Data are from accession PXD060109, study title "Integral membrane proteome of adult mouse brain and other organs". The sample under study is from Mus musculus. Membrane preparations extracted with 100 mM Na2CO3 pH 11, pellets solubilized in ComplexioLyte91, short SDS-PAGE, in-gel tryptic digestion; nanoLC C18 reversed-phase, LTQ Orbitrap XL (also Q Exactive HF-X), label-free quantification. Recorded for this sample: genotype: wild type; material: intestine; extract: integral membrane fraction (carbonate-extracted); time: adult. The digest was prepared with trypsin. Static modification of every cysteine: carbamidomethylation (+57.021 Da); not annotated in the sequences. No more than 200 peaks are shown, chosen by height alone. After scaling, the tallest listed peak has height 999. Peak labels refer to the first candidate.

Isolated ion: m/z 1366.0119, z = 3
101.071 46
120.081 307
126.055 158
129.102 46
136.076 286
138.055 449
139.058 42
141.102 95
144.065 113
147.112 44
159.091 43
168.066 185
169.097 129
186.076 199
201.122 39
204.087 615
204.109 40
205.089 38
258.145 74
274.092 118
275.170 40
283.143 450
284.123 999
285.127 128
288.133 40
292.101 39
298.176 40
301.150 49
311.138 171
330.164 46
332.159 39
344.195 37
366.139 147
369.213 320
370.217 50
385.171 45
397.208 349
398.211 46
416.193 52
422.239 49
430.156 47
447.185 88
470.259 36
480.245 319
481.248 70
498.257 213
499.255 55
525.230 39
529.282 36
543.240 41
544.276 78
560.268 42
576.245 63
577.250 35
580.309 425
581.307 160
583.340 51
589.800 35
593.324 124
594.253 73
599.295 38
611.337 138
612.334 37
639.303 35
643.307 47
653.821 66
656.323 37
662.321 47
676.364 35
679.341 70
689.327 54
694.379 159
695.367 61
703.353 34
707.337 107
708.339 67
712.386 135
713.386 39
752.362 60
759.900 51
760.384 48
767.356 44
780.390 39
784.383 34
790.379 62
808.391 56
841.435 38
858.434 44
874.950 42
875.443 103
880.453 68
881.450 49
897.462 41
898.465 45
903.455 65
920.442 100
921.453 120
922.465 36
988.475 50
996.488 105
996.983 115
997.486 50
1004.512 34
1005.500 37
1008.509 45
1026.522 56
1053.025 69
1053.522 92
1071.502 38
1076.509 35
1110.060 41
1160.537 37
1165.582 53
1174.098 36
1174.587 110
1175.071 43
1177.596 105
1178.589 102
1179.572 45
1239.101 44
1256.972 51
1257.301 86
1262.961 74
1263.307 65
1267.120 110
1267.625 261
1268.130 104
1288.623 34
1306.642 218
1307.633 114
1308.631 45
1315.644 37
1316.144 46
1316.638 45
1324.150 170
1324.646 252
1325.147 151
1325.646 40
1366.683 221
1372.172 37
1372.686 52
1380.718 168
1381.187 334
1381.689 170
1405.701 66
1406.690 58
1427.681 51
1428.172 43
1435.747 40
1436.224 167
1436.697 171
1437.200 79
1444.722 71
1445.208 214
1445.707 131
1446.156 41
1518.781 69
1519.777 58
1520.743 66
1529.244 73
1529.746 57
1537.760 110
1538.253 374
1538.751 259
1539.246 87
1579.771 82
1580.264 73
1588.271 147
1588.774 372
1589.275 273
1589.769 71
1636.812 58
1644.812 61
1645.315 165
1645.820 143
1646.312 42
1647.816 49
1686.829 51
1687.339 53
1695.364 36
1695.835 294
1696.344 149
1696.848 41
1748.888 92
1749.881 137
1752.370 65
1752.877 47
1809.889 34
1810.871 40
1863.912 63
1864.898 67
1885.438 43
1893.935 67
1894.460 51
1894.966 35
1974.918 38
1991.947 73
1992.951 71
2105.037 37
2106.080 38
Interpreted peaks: 147.112 (y1 +K), 275.170 (y2 +Q), 422.239 (y3 +F), 580.309 (y5 +GT), 752.362 (y7 +GD), 920.442 (y9 +PA), 1177.596 (y11 +TR), 1306.642 (y12 +E), 653.821 (y12 2+), 1405.701 (y13 +V), 703.353 (y13 2+), 1518.781 (y14 +L), 759.900 (y14 2+), 1647.816 (y15 +E), 1748.888 (y16 +T), 874.950 (y16 2+), 1863.912 (y17 +D), 996.488 (y18 2+ +Q), 1053.025 (y19 2+ +I), 1174.098 (y21 2+ +EL), 1267.120 (y23 2+ +GE), 1324.150 (y24 2+ +N), 1444.722 (y26 2+ +QL), 1537.760 (y27 2+ +W), 1588.271 (y28 2+ +T), 1644.812 (y29 2+ +L), 1695.364 (y30 2+ +T), 311.138 (b2 +FY), 594.253 (b5 +PAD), 707.337 (b6 +I), 808.391 (b7 +T), 921.453 (b8 +L), 1749.881 (b15), 1991.947 (b17 +EL), 2105.037 (b18 +I), 1588.774 (b27 2+), 129.102 (y1-H2O), 258.145 (y2-NH3), 1288.623 (y12-H2O), 1165.582 (y21-NH3 2+), 1315.644 (y24-NH3 2+), 1372.172 (y25-NH3 2+), 1436.224 (y26-NH3 2+), 1529.244 (y27-NH3 2+), 1686.829 (y30-NH3 2+), 576.245 (b5-H2O), 689.327 (b6-H2O), 790.379 (b7-H2O), 903.455 (b8-H2O), 1004.512 (b9-H2O), 1974.918 (b17-NH3), 1579.771 (b27-H2O 2+), 283.143 (a2), 679.341 (a6), 780.390 (a7), 284.123 (internal-PAD), 330.164 (internal-DIT), 332.159 (internal-YPA), 397.208 (internal-PADI), 416.193 (internal-TWQ), 430.156 (internal-NGEE), 447.185 (internal-YPAD), 470.259 (internal-LIQD), 498.257 (internal-PADIT), 611.337 (internal-PADITL), 101.071 (Imm-Q), 120.081 (Imm-F), 136.076 (Imm-Y), 159.091 (Imm-W), 285.127 (internal-PAD isotope), 398.211 (internal-PADI isotope), 577.250 (b5-H2O isotope), 581.307 (y5 isotope), 708.339 (b6 isotope), 996.983 (y18 2+ isotope), 997.486 (y18 2+ 2nd isotope), 1053.522 (y19 2+ isotope), 1267.625 (y23 2+ isotope), 1268.130 (y23 2+ 2nd isotope), 1316.144 (y24-NH3 2+ isotope), 1316.638 (y24-NH3 2+ 2nd isotope), 1324.646 (y24 2+ isotope), 1325.147 (y24 2+ 2nd isotope), 1325.646 (y24 2+ 3rd isotope), 1519.777 (y14 isotope), 1529.746 (y27-NH3 2+ isotope), 1538.253 (y27 2+ isotope), 1538.751 (y27 2+ 2nd isotope), 1539.246 (y27 2+ 3rd isotope), 1580.264 (b27-H2O 2+ isotope), 1589.275 (b27 2+ isotope), 1589.769 (b27 2+ 2nd isotope), 1645.315 (y29 2+ isotope), 1645.820 (y29 2+ 2nd isotope), 1646.312 (y29 2+ 3rd isotope), 1687.339 (y30-NH3 2+ isotope), 1992.951 (b17 isotope)
Sequence: FYPADITLTWQLNGEELIQDTELVETRPAGDGTFQK
Certainty: 0.99
Molecular formula: C184H279N45O61; Monoisotopic mass: 4095.0113 Da; Intensity explained: 55%; Bonds covered: 25 of 35; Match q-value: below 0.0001; Precursor neutral mass: 4095.014 Da; Stretches of unproven order: F1-Y2, P3-D5, Q11-L12, G14-E15, E16-L17, T26-R27, P28-A29, G30-D31, G32-T33